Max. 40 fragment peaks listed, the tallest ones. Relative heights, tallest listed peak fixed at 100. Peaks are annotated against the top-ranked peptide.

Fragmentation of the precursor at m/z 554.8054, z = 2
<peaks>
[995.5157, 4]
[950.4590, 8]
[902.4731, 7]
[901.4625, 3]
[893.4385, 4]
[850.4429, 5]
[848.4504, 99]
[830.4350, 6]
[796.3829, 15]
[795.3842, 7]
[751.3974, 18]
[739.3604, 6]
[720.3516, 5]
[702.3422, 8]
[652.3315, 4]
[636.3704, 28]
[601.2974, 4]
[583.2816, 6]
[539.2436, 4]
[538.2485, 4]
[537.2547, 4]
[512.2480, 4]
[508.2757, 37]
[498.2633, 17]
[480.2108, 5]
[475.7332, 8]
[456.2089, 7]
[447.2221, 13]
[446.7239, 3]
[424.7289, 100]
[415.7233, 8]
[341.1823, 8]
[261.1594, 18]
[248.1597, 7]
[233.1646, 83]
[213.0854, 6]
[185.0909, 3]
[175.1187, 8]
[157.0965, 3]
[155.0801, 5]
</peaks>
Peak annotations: 185.0909 int. PD-CO; 213.0854 int. PD; 233.1646 a2; 248.1597 y2; 261.1594 b2; 341.1823 b6-NH3++; 415.7233 y7-H2O++; 424.7289 y7++; 498.2633 y8++; 508.2757 y4; 601.2974 int. PDKPY; 636.3704 y5; 702.3422 int. PDKPYT; 751.3974 y6; 830.4350 y7-H2O; 848.4504 y7; 995.5157 y8
Ranked matches:
1) IFPDKPYTK (0.99)
Molecular formula: C54H81N11O14; Theoretical neutral mass: 1107.5964 Da; Precursor mass error: -0.2 ppm; Protein's organism: Aquifex aeolicus; Precursor neutral mass: 1107.596 Da

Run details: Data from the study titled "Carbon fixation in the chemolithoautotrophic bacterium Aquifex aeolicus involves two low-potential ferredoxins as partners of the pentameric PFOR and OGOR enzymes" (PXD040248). The sample analysed here came from Aquifex aeolicus. Sample details: strain: VF5; material: cells; medium: SME mineral medium with thiosulfate under H2/CO2; time: late exponential phase; extract: total protein extract (5% SDS), S-Trap digestion. The sample was digested using trypsin. The peptide ions were fragmented by HCD; the mass spectrometer was Q Exactive.